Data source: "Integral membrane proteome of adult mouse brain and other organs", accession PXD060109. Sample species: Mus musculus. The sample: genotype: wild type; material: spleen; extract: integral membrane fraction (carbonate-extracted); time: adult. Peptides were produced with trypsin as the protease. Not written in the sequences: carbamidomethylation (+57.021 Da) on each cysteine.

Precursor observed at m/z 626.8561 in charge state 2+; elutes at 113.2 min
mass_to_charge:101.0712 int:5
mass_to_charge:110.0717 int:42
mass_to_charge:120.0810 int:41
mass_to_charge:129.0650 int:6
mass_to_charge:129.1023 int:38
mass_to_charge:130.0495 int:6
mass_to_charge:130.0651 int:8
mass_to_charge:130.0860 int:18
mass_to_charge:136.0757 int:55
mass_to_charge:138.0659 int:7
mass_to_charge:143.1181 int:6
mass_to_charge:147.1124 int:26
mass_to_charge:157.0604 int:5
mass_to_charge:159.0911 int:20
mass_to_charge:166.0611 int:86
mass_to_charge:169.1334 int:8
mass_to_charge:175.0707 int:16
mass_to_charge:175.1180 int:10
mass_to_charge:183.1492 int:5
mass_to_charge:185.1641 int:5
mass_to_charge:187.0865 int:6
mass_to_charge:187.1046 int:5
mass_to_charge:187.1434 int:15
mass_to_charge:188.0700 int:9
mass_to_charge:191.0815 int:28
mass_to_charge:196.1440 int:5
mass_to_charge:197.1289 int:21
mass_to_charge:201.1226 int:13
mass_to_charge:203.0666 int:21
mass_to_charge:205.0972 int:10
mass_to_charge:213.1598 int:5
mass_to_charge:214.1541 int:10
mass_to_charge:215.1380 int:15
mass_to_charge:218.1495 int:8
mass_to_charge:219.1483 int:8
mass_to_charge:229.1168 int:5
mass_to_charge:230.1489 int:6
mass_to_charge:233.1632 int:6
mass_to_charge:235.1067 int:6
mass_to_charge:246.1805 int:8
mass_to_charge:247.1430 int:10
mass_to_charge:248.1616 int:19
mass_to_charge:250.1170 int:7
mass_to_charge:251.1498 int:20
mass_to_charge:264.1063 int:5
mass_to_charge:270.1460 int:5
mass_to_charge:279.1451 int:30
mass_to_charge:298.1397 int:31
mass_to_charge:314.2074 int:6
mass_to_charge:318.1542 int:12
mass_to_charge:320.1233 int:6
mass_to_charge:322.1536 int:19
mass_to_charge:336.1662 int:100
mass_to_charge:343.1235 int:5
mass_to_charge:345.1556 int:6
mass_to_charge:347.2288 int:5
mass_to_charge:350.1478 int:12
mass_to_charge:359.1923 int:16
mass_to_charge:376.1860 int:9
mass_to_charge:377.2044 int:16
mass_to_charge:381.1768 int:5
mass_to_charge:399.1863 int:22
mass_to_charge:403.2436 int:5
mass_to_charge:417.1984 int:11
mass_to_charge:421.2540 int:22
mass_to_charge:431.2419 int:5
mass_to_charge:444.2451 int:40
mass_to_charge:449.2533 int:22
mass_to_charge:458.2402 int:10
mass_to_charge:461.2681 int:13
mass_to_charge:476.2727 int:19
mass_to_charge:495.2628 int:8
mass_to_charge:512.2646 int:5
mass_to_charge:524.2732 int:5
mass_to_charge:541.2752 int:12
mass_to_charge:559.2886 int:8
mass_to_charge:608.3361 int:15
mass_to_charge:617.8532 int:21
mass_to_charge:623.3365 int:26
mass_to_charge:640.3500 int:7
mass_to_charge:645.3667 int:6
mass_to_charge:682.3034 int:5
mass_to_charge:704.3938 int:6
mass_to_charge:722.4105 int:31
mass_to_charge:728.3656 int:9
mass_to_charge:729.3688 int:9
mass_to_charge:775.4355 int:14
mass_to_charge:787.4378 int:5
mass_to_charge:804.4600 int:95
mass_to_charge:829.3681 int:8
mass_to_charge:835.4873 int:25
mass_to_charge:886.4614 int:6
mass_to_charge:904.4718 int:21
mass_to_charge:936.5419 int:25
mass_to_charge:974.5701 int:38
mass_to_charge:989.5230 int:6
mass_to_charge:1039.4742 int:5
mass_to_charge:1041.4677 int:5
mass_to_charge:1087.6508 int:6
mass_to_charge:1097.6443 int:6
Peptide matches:
- (+27.99)-HLGLPVFNTVK (prob. 0.90)
Mods: formylation on the N-terminus
Formula: C59H93N15O15
Mass error: +0.1 ppm
Explained intensity: 52%
Cleavages seen: 9 of 10
Protein: Succinate--CoA ligase [ADP/GDP-forming] subunit alpha, mitochondrial (Suclg1, Q9WUM5)
Assignments: b3+ (336.1662), y7+ (804.4600), b1+ (166.0611), imm(H) (110.0717), imm(F) (120.0810), y4-NH3+ (444.2451), y9+ (974.5701), y1-H2O+ (129.1023), b2+ (279.1451), y1+ (147.1124), a4+ (421.2540), b4+ (449.2533), p-H2O++ (617.8532), PV internal (197.1289), a2+ (251.1498), y1-NH3+ (130.0860), y5+ (608.3361), y4+ (461.2681), TV internal (201.1226), b3-H2O+ (318.1542), PVFN internal (458.2402), VF internal (247.1430), b9-H2O++ (495.2628), PVFNT internal (559.2886), VF-CO internal (219.1483), PV-CO internal (169.1334), y2+ (246.1805), a1+ (138.0659), b9-H2O+ (989.5230), y10+ (1087.6508), b6+ (645.3667), y3+ (347.2288), b4-H2O+ (431.2419), y7-NH3+ (787.4378)